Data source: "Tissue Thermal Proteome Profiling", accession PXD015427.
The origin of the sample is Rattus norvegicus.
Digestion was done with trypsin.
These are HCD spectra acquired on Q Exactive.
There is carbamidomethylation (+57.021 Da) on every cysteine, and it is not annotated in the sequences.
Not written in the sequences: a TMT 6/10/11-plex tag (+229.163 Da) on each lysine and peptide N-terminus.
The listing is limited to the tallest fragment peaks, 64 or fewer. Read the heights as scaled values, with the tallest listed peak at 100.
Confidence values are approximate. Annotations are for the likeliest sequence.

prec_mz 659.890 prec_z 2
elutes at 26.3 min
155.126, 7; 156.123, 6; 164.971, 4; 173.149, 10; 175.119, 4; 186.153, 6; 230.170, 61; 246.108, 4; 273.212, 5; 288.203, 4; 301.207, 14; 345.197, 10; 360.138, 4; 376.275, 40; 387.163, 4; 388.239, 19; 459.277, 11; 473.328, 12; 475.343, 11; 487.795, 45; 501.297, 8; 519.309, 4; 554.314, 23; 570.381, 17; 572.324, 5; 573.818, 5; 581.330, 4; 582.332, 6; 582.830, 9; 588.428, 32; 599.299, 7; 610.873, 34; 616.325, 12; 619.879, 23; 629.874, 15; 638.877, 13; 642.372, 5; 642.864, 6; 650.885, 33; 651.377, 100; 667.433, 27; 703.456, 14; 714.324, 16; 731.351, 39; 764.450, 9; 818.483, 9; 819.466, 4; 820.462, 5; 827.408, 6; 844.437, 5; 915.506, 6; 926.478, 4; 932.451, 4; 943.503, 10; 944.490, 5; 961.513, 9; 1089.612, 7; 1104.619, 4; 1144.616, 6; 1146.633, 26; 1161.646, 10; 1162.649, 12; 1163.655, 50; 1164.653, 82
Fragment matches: 376.275 is y1 +K, 475.343 is y2 +V, 588.428 is y3 +I, 703.456 is y4 +D, 818.483 is y5 +D, 487.795 is y6++ +R, 345.197 is b1 +D, 501.297 is b2 +R, 616.325 is b3 +D, 731.351 is b4 +D, 844.437 is b5 +I, 943.503 is b6 +V, 599.299 is b3-NH3, 714.324 is b4-NH3, 827.408 is b5-NH3, 926.478 is b6-NH3, 915.506 is a6, 650.885 is prec-H2O++, 651.377 is prec-NH3++, 387.163 is int RDD, 230.170 is tag ion
ID: DRDDIVK
Certainty: 0.99
Other possibilities: none close
Mods: only the fixed ones
Monoisotopic mass: 1317.7658 Da
Share of listed intensity explained: 47%
Bond coverage: 6 of 6
Organism: Rattus norvegicus